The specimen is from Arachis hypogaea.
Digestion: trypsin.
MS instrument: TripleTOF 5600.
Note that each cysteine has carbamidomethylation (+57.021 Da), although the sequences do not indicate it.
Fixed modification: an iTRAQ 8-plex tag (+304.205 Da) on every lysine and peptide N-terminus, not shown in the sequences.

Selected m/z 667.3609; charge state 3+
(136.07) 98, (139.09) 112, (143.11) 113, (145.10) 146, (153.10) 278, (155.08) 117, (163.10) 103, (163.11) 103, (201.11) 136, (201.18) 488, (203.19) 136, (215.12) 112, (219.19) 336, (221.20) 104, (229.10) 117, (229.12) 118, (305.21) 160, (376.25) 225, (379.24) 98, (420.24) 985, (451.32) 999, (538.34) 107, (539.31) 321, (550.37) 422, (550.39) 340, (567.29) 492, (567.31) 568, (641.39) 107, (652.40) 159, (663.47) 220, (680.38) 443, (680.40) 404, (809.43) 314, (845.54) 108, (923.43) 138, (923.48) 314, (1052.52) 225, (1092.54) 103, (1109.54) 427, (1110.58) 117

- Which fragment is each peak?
  155.08	int(GP)
201.11	int(PM-28)
229.10	int(PM)
305.21	cleaved tag
420.24	b1
451.32	y1
539.31	y7^2+
550.39	y2
567.31	b2
652.40	a3
663.47	y3
680.40	b3
809.43	b4
923.48	b5
1052.52	b6
1109.54	b7

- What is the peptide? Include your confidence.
  DFIENEGPMLVK
Assignment confidence: 0.99

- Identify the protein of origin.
  Uncharacterized protein (Ahy_A09g046470, A0A445BPY0), residues 94 to 105.

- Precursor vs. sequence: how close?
  -15.0 ppm, based on a calculated m/z of 667.3709.

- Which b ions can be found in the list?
  b1, b2, b3, b4, b5, b6 and b7.